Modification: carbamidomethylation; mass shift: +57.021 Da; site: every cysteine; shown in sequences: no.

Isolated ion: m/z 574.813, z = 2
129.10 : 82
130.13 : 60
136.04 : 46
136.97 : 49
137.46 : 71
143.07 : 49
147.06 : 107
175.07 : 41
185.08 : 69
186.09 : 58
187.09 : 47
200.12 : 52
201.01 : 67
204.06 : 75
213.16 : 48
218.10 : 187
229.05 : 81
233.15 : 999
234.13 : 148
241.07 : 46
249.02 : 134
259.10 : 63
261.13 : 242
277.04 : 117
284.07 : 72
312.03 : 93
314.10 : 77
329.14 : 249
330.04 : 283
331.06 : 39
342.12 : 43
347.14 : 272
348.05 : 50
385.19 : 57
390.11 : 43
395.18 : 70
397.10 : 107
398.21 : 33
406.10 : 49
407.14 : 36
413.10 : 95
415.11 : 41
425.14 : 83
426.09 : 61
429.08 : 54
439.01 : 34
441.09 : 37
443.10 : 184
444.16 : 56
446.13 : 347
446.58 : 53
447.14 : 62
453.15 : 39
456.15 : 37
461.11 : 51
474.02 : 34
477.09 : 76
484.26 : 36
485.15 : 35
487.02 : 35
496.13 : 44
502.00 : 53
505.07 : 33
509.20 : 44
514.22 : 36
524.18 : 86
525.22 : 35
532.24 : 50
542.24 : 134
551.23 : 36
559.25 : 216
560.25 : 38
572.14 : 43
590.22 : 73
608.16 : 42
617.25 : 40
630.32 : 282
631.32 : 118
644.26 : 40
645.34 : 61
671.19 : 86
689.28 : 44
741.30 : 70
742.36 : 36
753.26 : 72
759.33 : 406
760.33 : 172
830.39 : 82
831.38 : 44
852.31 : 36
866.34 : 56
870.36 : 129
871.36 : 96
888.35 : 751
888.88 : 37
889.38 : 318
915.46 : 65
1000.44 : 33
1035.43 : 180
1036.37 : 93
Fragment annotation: 147.06 [y1+] | 218.10 [y2+] | 347.14 [y3+] | 446.13 [y4+] | 559.25 [y5+] | 630.32 [y6+] | 759.33 [y7+] | 888.35 [y8+] | 1035.43 [y9+] | 261.13 [b2+] | 390.11 [b3+] | 590.22 [b5+] | 129.10 [y1-H2O+] | 201.01 [y2-NH3+] | 329.14 [y3-H2O+] | 330.04 [y3-NH3+] | 542.24 [y5-NH3+] | 741.30 [y7-H2O+] | 870.36 [y8-H2O+] | 572.14 [b5-H2O+] | 233.15 [a2+] | 560.25 [y5+ isotope] | 631.32 [y6+ isotope] | 760.33 [y7+ isotope] | 1036.37 [y9+ isotope]
Top candidate: LFEEALVEAK [99%]
PTMs: none | Elemental formula: C53H85N11O17 | Calculated monoisotopic mass: 1147.6125 Da | Backbone bonds with an ion: 9 of 9 | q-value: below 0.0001 | Protein's organism: Trichodesmium erythraeum | Order not fixed by the main ion series: none

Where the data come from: The material is from Trichodesmium erythraeum IMS101. Experimental condition: strain: IMS101. Digest: trypsin. Instrument of acquisition: Orbitrap Fusion. Low-resolution MS/MS; allow 0.5 m/z on fragment masses.